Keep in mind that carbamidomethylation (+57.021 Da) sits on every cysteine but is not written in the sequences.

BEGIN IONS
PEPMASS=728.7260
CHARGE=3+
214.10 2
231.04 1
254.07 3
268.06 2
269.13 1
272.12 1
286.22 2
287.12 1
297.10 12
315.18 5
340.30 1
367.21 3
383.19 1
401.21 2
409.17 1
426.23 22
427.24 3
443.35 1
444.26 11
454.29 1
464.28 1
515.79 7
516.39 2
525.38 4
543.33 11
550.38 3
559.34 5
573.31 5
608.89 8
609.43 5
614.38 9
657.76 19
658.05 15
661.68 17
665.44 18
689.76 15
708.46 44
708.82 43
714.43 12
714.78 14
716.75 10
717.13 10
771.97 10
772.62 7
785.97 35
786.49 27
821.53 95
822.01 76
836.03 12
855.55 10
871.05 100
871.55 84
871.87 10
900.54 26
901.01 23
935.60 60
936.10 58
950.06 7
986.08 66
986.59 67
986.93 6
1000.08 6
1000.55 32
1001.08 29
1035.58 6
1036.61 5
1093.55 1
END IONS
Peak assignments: y8++ at 515.79 | y9++ at 573.31 | y10++ at 608.89 | y11++ at 665.44 | y13++ at 785.97 | y14++ at 821.53 | y15++ at 871.05 | y16++ at 935.60 | y17++ at 986.08 | y17+++ at 657.76 | b3 at 315.18 | b4 at 444.26 | b5 at 543.33 | b6 at 614.38 | b8 at 855.55 | b3-H2O at 297.10 | b4-H2O at 426.23 | b5-H2O at 525.38 | a7 at 714.43 | b4-H2O 13C at 427.24
Interpretation: [+43.0058]-GLTEVAQLLADAELEERRK
Confidence: probable
Other contenders: nothing close
PTMs: carbamylation on the N-terminus
Mass error: +0.7 ppm
Backbone bonds with an ion: 9 of 18
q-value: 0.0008
Protein's organism: Acidithiobacillus caldus

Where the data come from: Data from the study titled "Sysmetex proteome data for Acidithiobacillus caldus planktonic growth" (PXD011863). Sample species: Acidithiobacillus caldus. Recorded for this sample: material: planktonic cells. Enzyme: trypsin. The instrument used was LTQ Orbitrap Elite. Low-resolution MS/MS; allow 0.5 m/z on fragment masses.